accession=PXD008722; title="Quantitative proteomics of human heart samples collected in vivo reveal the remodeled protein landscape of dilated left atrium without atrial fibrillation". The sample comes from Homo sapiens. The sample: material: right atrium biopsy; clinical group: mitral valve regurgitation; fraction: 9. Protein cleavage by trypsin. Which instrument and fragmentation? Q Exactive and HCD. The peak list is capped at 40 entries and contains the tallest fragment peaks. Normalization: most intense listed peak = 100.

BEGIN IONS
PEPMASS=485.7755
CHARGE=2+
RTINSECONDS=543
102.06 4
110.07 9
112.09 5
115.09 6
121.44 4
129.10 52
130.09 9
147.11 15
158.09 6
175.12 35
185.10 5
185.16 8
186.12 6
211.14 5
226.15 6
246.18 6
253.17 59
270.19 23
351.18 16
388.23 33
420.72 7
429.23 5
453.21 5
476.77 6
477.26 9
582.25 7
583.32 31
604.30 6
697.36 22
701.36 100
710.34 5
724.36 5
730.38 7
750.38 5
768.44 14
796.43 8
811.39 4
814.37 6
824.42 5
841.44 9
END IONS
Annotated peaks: 701.36 y6, 253.17 b2-NH3, 175.12 y1, 388.23 y3, 583.32 b5, 270.19 b2, 697.36 b6, 351.18 y6 2+, 768.44 a7, 477.26 precursor-NH3 2+, 796.43 b7, 420.72 y7-NH3 2+, 604.30 y5, 476.77 precursor-H2O 2+, 158.09 y1-NH3, 112.09 imm. R-NH3, 429.23 y7 2+
Peptide call: LRPTDNVR
Confidence in the match: firm
Mods: none | Chemical formula: C40H71N15O13 | Mass error: +0.9 ppm | Source protein: Isoform 7 of Obscurin (OBSCN, Q5VST9-7) | Protein positions: 2669-2676 | Organism: Homo sapiens | Order not fixed by the main ion series: T4-D5